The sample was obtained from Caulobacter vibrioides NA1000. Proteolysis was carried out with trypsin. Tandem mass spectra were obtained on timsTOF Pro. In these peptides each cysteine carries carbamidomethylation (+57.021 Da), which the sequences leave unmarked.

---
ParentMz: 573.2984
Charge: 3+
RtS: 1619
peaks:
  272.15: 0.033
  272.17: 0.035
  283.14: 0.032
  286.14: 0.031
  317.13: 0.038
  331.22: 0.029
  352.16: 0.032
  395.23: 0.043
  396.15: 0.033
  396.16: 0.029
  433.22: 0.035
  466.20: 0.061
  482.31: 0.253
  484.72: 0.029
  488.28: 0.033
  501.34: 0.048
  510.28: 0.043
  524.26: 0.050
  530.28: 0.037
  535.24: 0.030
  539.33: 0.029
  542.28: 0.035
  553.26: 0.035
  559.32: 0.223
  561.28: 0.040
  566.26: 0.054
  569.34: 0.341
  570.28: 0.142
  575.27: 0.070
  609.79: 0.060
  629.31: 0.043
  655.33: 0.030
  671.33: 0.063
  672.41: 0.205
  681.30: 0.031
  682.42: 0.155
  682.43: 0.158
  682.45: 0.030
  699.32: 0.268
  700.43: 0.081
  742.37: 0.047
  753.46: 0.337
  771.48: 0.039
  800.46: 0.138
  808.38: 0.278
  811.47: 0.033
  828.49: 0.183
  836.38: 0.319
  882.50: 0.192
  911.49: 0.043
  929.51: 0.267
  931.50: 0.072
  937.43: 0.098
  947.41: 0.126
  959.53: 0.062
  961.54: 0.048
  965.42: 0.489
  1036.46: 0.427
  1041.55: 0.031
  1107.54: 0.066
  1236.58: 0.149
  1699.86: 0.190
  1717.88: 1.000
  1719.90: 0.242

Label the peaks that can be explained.
272.17: y2+ +PR; 482.31: y4+ +PL; 569.34: y5+ +S; 682.43: y6+ +L; 753.46: y7+ +A; 882.50: y8+ +E; 530.28: y13+++; 433.22: b3+ +ERF; 570.28: b4+ +H; 699.32: b5+ +E; 836.38: b6+ +H; 965.42: b7+ +E; 1036.46: b8+ +A; 575.27: b9++ +L; 1236.58: b10+ +S; 681.30: b5-H2O+; 947.41: b7-H2O+; 566.26: b9-H2O++; 609.79: b10-H2O++; 808.38: a6+; 937.43: a7+; 1717.88: prec+; 395.23: internal SPLP; 396.15: internal EHE

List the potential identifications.
ERFHEHEALSPLPR (near certain, 99%)
Probable co-eluting peptide: SQEQLAELAR [z=2] - 488.28: y4+; 559.32: y5+; 672.41: y6+; 800.46: y7+; 929.51: y8+